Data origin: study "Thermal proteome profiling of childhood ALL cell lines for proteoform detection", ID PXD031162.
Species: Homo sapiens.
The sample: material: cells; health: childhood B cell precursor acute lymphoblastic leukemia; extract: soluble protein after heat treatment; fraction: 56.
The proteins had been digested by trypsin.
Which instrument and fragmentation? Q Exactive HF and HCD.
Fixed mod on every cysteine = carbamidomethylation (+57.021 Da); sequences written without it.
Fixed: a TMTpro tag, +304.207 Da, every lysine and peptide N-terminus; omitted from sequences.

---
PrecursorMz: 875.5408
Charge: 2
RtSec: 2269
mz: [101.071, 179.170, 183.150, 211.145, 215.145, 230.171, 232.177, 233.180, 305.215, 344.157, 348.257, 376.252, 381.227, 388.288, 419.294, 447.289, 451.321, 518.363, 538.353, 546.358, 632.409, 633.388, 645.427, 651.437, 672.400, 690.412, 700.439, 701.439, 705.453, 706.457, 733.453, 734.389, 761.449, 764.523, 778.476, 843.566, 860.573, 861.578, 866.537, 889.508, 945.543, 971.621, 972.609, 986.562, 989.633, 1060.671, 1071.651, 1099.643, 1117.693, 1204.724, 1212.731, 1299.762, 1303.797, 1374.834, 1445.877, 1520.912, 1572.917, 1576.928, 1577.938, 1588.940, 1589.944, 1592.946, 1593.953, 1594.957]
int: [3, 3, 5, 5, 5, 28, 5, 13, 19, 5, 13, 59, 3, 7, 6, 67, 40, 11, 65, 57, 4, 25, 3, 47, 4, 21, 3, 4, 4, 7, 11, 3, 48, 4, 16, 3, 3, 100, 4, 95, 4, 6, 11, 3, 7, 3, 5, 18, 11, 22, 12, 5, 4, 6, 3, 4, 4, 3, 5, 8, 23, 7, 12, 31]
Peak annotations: 451.321 (y1), 538.353 (y2), 651.437 (y3), 764.523 (y4), 861.578 (y5), 989.633 (y6), 1060.671 (y7), 1117.693 (y8), 1204.724 (y9), 1303.797 (y10), 1374.834 (y11), 376.252 (b1), 447.289 (b2), 546.358 (b3), 633.388 (b4), 690.412 (b5), 761.449 (b6), 889.508 (b7), 986.562 (b8), 1099.643 (b9), 1212.731 (b10), 1299.762 (b11), 843.566 (y5-H2O), 971.621 (y6-H2O), 972.609 (y6-NH3), 672.400 (b5-H2O), 348.257 (a1), 419.294 (a2), 518.363 (a3), 733.453 (a6), 1071.651 (a9), 866.537 (precursor-H2O++), 183.150 (int. PI-CO), 211.145 (int. PI), 344.157 (int. SGAQ), 101.071 (imm(Q)), 305.215 (whole tag)
Peptide call: AAVSGAQPILSK
Probability: 0.99
Alternative assignments: none
Modifications: only the fixed ones | Theoretical neutral mass: 1749.0646 Da | Backbone bonds with an ion: 11 of 11 | From protein: Perilipin-3 (PLIN3, O60664) | Residues: 73-84 | Order taken from the database: none